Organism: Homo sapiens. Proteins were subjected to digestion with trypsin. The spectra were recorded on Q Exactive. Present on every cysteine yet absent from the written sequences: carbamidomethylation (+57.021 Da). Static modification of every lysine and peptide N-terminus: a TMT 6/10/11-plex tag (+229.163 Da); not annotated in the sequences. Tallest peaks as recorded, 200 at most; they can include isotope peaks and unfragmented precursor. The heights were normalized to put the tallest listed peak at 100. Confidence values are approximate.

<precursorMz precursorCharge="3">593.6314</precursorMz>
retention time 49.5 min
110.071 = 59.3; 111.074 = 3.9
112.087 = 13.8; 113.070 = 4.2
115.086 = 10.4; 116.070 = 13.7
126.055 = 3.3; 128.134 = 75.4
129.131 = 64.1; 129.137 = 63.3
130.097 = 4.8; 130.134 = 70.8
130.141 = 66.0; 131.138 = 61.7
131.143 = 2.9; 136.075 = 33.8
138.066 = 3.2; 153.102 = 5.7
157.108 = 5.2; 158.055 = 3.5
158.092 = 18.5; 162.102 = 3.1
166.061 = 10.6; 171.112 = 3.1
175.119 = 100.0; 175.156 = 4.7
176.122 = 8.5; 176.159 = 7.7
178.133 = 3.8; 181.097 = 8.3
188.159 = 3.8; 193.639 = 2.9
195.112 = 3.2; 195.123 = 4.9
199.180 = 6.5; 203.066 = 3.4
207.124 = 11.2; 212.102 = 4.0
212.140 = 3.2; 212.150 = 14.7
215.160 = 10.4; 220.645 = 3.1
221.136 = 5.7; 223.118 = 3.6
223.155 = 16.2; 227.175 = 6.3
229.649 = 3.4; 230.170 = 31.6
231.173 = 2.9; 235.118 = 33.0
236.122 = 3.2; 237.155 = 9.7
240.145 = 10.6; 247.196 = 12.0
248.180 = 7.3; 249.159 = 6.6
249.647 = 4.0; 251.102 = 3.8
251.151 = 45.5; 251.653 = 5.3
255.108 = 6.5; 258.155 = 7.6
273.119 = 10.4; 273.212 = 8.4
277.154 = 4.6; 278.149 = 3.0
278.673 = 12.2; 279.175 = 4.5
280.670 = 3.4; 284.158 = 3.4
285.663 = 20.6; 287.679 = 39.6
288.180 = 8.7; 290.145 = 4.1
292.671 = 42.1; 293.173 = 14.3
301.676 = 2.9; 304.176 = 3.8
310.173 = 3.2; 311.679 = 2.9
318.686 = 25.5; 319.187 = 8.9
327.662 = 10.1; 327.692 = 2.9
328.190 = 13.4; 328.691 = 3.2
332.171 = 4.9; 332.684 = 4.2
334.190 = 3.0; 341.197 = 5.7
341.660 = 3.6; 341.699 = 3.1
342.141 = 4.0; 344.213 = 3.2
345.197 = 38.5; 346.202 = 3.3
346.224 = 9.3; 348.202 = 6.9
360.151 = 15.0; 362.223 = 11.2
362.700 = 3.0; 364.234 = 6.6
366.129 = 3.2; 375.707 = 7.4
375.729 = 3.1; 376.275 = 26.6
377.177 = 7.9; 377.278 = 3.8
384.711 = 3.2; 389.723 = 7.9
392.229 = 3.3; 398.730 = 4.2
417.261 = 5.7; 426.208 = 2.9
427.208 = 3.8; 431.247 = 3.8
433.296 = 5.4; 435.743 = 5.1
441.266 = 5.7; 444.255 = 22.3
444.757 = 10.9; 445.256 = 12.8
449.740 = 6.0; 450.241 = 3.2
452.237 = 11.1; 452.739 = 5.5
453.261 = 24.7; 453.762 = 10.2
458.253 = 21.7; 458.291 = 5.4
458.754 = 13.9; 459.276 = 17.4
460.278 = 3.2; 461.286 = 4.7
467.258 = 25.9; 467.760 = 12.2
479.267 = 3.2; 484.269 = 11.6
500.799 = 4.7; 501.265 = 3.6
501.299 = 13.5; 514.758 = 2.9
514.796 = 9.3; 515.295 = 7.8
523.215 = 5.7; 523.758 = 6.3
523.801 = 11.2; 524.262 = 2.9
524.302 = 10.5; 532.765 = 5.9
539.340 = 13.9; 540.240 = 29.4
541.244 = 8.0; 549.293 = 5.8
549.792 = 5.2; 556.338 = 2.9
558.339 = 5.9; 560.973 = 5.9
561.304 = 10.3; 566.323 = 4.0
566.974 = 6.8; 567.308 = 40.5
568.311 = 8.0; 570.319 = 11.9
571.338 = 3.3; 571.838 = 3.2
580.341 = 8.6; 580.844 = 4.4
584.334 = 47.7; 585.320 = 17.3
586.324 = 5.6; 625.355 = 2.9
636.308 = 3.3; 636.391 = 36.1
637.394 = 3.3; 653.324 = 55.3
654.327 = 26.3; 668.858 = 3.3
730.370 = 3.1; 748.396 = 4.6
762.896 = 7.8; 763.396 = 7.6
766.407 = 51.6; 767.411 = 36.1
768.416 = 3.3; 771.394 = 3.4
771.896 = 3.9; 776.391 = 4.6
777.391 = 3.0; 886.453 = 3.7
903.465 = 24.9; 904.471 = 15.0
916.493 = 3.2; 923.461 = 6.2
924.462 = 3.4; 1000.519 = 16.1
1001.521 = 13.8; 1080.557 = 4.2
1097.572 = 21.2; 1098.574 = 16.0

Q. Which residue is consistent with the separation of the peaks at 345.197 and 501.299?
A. The step is 156.102; arginine (R) has residue mass 156.101 and matches it.

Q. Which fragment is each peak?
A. y1 +R at 175.12 | y2 +D at 290.15 | y3 +S at 377.18 | y4 +Y at 540.24 | y5 +L at 653.32 | y6 +L at 766.41 | y7 +H at 903.47 | y7++ at 452.24 | y8 +P at 1000.52 | y9 +P at 1097.57 | y9++ at 549.29 | b1 +D at 345.20 | b2 +R at 501.30 | b2++ at 251.15 | b3++ +T[Phospho] at 341.66 | y1-H2O at 157.11 | y1-NH3 at 158.09 | y2-NH3 at 273.12 | y3-NH3 at 360.15 | y4-NH3 at 523.22 | y6-H2O at 748.40 | y11-H3PO4++ at 668.86 | b2-NH3 at 484.27 | b3-H3PO4 at 584.33 | b3-H3PO4++ at 292.67 | b4-H3PO4++ at 341.20 | b5-H3PO4++ at 389.72 | b6-H3PO4++ at 458.25 | b7-H3PO4++ at 514.80 | b8-H3PO4++ at 571.34 | prec-H3PO4+++ at 560.97 | int. PP at 195.11 | int. LL-CO at 199.18 | int. SD at 203.07 | int. PH-CO at 207.12 | int. LL at 227.18 | int. PH at 235.12 | int. LY-CO at 249.16 | int. YS at 251.10 | int. LY at 277.15 | int. PPH at 332.17 | int. PHL at 348.20 | int. HLL at 364.23 | int. YSD at 366.13 | int. PPHL at 445.26 | int. PHLL at 461.29 | int. PPHLL at 558.34 | immonium H at 110.07 | immonium R-NH3 at 112.09 | immonium Y at 136.08 | whole tag at 230.17 | tag reporter at 128.13 | tag reporter at 129.13 | tag reporter at 129.14 | tag reporter at 130.13 | tag reporter at 130.14 | tag reporter at 131.14 | tag reporter at 131.14 | immonium H 13C at 111.07 | y1 13C at 176.12 | whole tag 13C at 231.17 | int. PH 13C at 236.12 | b2++ 13C at 251.65 | b3-H3PO4++ 13C at 293.17 | b4-H3PO4++ 13C at 341.70 | b1 13C at 346.20 | y7++ 13C at 452.74 | b6-H3PO4++ 13C at 458.75 | b7-H3PO4++ 13C at 515.30 | y4 13C at 541.24 | y9++ 13C at 549.79 | prec-H3PO4+++ 13C at 561.30 | b8-H3PO4++ 13C at 571.84 | y5 13C at 654.33 | y6 13C at 767.41 | y6 13C2 at 768.42 | y7 13C at 904.47 | y8 13C at 1001.52 | y9 13C at 1098.57

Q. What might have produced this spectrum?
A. DRT[Phospho]PPHLLYSDR, confident, 99%

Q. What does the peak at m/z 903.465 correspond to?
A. The peak at m/z 903.465 belongs to y7, i.e. the last 7 residues (HLLYSDR), charge 1+.